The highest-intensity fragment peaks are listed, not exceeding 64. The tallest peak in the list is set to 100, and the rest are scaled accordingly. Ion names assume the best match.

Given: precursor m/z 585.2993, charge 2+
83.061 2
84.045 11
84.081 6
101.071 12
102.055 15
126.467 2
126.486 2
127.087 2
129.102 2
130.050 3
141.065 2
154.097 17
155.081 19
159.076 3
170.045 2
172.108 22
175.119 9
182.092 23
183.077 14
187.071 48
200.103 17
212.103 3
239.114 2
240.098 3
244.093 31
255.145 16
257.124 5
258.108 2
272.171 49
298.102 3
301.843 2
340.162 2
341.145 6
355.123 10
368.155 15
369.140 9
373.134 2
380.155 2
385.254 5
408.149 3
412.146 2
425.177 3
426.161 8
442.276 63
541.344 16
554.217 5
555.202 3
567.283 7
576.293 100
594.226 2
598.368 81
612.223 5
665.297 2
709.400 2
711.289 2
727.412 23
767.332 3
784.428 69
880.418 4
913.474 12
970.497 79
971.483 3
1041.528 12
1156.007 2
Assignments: 576.29 (parent-H2O++), 598.37 (y6+), 970.50 (y10+), 784.43 (y8+), 442.28 (y4+), 272.17 (y2+), 187.07 (int(GE)), 244.09 (int(GEG)), 182.09 (b2-H2O+), 727.41 (y7+), 172.11 (a2+), 200.10 (b2+), 255.15 (y2-NH3+), 541.34 (y5+), 368.16 (b4-H2O+), 102.06 (imm(E)), 183.08 (b2-NH3+), 1041.53 (y11+), 913.47 (y9+), 101.07 (a1+), 84.05 (imm(E-H2O)), 175.12 (y1+), 369.14 (b4-NH3+), 426.16 (b5-NH3+), 554.22 (b6-H2O+), 612.22 (b7-NH3+), 257.12 (b3+), 385.25 (y3+), 880.42 (b10-H2O+), 240.10 (b3-NH3+), 555.20 (b6-NH3+), 767.33 (b9-H2O+), 425.18 (b5-H2O+), 159.08 (int(GE-CO)), 373.13 (int(GEGE)), 258.11 (int(AGE)), 711.29 (b8-NH3+), 239.11 (b3-H2O+), 709.40 (y7-H2O+)
Peptide: QAGEGEGVGLPR (confidence 99%)
Mods: none
Molecular formula: C48H80N16O18
Monoisotopic mass: 1168.5836 Da
Explained intensity: 88%
Bond coverage: 11 of 11
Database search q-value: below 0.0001
Protein: FHF complex subunit HOOK-interacting protein C-terminal domain-containing protein (SMACR_07965, A0A8S8ZMQ1)
Protein positions: 931-942

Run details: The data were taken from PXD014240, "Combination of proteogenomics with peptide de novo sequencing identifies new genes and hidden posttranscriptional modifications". The specimen is from Sordaria macrospora. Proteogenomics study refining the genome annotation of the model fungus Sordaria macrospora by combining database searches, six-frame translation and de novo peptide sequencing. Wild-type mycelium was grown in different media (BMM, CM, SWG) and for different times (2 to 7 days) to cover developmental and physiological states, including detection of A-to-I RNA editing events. Sample details: strain: R19027 (wild type); genotype: wild type; genome: PRJNA391581; material: mycelium; time: 7 days; medium: BMM liquid medium; method: trypsin digestion, pH 8. enzyme=trypsin.